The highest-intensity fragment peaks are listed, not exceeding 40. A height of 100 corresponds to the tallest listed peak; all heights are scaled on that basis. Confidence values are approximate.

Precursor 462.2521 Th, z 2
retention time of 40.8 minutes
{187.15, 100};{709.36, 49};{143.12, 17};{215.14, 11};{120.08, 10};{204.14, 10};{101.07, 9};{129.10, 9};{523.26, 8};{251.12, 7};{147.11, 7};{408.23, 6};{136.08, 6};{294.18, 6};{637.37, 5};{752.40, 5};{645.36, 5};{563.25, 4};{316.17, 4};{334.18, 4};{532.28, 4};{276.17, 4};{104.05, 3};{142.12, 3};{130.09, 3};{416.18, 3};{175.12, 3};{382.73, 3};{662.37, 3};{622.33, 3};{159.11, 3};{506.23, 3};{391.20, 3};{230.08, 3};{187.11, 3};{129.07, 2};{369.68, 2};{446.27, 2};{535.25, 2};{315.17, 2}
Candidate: TISVDNFK
Conf.: 0.99
Other possibilities: none in contention
Modifications: none | Elemental formula: C41H66N10O14 | Mass error: +14.8 ppm | Explained intensity: 67% | Backbone bonds with an ion: 6 of 7 | Precursor neutral mass: 922.490 Da
Peak labels: 120.08 [immonium F], 129.10 [y1-H2O], 130.09 [y1-NH3], 147.11 [y1], 159.11 [internal SV-CO], 187.11 [internal SV], 187.15 [a2], 215.14 [b2], 230.08 [internal DN], 294.18 [y2], 391.20 [y3-NH3], 408.23 [y3], 416.18 [internal SVDN], 506.23 [y4-NH3], 523.26 [y4], 622.33 [y5], 709.36 [y6]

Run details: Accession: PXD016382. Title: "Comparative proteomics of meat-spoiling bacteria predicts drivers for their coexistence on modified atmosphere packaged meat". Recorded for this sample: material: bacterial cells; medium: meat simulation medium; time: exponential growth phase. Digested with trypsin. Mass spectrometer Q Exactive HF-X, fragmentation HCD.